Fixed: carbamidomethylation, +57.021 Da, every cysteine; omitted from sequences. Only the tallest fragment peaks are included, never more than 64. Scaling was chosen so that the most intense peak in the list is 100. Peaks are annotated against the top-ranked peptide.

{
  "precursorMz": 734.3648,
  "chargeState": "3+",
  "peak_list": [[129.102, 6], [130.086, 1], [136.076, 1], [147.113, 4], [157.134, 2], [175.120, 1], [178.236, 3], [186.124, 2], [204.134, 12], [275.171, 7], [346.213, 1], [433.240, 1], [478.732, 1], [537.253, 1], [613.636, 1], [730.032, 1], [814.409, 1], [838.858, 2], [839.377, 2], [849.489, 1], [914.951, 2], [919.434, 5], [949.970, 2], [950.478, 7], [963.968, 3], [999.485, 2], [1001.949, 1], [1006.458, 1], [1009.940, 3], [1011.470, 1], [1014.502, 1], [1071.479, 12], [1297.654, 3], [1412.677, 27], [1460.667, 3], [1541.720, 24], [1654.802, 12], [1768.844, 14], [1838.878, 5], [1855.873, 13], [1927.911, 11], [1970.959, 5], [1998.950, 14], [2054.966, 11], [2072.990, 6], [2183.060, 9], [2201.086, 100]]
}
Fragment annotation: 147.113 y1+, 204.134 y2+, 275.171 y3+, 346.213 y4+, 433.240 y5+, 478.732 b8++, 1071.479 b9+, 1297.654 b11+, 1412.677 b12+, 1541.720 b13+, 1654.802 b14+, 1768.844 b15+, 1855.873 b16+, 963.968 b17++, 999.485 b18++, 2054.966 b19+, 129.102 y1-H2O+, 130.086 y1-NH3+, 186.124 y2-H2O+, 919.434 b16-H2O++, 2201.086 precursor+
Proposed peptide: RQAEAERDDLLDELNSAAGK
ID confidence: 99%
Other candidates: none found
PTMs: none
Elemental formula: C89H149N29O36
Calculated monoisotopic mass: 2200.0720 Da
Error: +0.3 ppm
Share of listed intensity explained: 75%
Bond coverage: 11 of 19
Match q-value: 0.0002
Organism: Trichoplusia ni
Precursor neutral mass: 2200.073 Da
Order not shown by the fragments: R1-D8

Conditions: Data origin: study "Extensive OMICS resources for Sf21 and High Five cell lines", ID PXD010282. Organisms in this study: Spodoptera frugiperda and Trichoplusia ni. The proteins had been digested by trypsin. Processing: isotope clusters collapsed and converted to charge 1; other peaks left as measured.